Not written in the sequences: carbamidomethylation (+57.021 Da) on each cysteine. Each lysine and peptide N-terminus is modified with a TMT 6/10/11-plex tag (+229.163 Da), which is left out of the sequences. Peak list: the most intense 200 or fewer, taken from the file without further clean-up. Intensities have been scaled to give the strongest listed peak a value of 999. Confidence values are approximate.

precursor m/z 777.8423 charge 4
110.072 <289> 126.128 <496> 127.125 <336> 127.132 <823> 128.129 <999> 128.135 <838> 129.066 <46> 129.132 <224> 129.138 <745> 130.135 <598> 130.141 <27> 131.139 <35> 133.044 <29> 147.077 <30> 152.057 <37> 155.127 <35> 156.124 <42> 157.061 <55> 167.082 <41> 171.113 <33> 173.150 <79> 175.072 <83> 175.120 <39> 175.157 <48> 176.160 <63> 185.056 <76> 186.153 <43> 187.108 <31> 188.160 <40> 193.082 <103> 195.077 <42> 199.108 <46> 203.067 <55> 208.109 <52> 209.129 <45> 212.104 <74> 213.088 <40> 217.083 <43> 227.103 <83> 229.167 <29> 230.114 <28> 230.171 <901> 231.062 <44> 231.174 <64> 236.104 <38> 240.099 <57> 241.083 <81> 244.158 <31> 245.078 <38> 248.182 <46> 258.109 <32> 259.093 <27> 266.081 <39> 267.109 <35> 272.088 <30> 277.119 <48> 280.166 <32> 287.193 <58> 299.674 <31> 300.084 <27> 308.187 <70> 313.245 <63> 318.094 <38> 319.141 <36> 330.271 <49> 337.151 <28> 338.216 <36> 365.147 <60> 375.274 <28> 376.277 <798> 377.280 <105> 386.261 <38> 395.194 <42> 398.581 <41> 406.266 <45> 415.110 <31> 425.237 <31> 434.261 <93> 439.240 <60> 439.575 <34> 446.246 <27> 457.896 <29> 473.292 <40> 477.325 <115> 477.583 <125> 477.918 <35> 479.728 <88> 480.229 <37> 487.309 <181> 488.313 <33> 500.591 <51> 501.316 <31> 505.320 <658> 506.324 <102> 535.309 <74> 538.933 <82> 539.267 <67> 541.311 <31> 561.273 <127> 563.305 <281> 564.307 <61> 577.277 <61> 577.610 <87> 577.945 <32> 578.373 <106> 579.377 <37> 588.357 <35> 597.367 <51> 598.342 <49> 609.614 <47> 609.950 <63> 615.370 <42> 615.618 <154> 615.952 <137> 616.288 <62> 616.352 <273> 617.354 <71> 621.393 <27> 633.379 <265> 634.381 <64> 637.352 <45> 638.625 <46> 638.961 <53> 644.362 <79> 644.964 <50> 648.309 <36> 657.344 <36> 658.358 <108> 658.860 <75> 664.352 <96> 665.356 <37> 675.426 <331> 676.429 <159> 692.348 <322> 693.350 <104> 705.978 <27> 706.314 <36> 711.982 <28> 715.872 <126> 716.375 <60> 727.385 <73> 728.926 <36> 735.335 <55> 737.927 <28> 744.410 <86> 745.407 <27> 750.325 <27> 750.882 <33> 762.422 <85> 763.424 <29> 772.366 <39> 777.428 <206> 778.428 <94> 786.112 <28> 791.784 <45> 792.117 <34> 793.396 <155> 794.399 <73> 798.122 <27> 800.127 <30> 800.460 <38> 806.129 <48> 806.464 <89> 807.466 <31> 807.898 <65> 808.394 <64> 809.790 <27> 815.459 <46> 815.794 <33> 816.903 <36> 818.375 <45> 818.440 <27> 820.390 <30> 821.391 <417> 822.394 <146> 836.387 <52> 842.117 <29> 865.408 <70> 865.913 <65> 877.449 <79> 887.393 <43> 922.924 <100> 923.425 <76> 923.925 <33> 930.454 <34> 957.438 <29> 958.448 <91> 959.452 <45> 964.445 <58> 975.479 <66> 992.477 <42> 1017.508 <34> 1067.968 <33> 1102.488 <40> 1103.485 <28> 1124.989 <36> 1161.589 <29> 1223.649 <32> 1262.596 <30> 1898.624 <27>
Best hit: GFEEEHKDS(ph)DDDSSDDEQEK (prob. 95%)
Modifications: phosphorylation on S9 | Monoisotopic mass: 3107.3337 Da | Protein's organism: Mus musculus | Observed mass: 3107.340 Da | Order not fixed by the main ion series: S9-S14
Interpreted peaks:
| m/z | ion |
|---|---|
| 376.277 | y1 +K |
| 505.320 | y2 +E |
| 633.379 | y3 +Q |
| 762.422 | y4 +E |
| 877.449 | y5 +D |
| 992.477 | y6 +D |
| 287.193 | b1 +G |
| 434.261 | b2 +F |
| 563.305 | b3 +E |
| 692.348 | b4 +E |
| 821.391 | b5 +E |
| 958.448 | b6 +H |
| 479.728 | b6++ |
| 658.358 | b7++ +K |
| 715.872 | b8++ +D |
| 477.583 | b8+++ |
| 487.309 | y2-H2O |
| 244.158 | y2-H2O++ |
| 615.370 | y3-H2O |
| 616.352 | y3-NH3 |
| 308.187 | y3-H2O++ |
| 744.410 | y4-H2O |
| 807.898 | b10-H3PO4++ |
| 865.408 | b11-H3PO4++ |
| 922.924 | b12-H3PO4++ |
| 1124.989 | b16-H3PO4++ |
| 406.266 | a2 |
| 535.309 | a3 |
| 664.352 | a4 |
| 793.396 | a5 |
| 930.454 | a6 |
| 147.077 | SS-CO internal |
| 157.061 | SS-H2O internal |
| 175.072 | SS internal |
| 185.056 | DS-H2O internal |
| 203.067 | DS internal |
| 217.083 | DE-CO internal |
| 230.114 | EQ-CO internal |
| 231.062 | DD internal |
| 240.099 | EQ-H2O internal |
| 241.083 | EE-H2O internal |
| 245.078 | DE internal |
| 258.109 | EQ internal |
| 259.093 | EE internal |
| 267.109 | EH internal |
| 277.119 | FE internal |
| 300.084 | DDS-H2O internal |
| 318.094 | DDS internal |
| 473.292 | KD internal |
| 110.072 | immonium H |
| 230.171 | tag ion |
| 126.128 | reporter ion |
| 127.125 | reporter ion |
| 127.132 | reporter ion |
| 128.129 | reporter ion |
| 128.135 | reporter ion |
| 129.132 | reporter ion |
| 129.138 | reporter ion |
| 130.135 | reporter ion |
| 130.141 | reporter ion |
| 131.139 | reporter ion |
| 231.174 | tag ion isotope |
| 377.280 | y1 isotope |
| 477.918 | b8+++ isotope |
| 480.229 | b6++ isotope |
| 488.313 | y2-H2O isotope |
| 506.324 | y2 isotope |
| 564.307 | b3 isotope |
| 617.354 | y3-NH3 isotope |
| 634.381 | y3 isotope |
| 658.860 | b7++ isotope |
| 665.356 | a4 isotope |
| 693.350 | b4 isotope |
| 716.375 | b8++ isotope |
| 745.407 | y4-H2O isotope |
| 763.424 | y4 isotope |
| 794.399 | a5 isotope |
| 808.394 | b10-H3PO4++ isotope |
| 822.394 | b5 isotope |
| 865.913 | b11-H3PO4++ isotope |
| 923.425 | b12-H3PO4++ isotope |
| 923.925 | b12-H3PO4++ 2nd isotope |
| 959.452 | b6 isotope |

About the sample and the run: The biological source of the sample is Mus musculus. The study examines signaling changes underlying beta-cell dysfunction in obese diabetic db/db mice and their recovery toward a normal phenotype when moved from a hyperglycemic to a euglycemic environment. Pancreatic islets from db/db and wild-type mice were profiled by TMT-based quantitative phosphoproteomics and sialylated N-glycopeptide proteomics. Experimental condition: strain: C57BL/6J; material: pancreatic islets.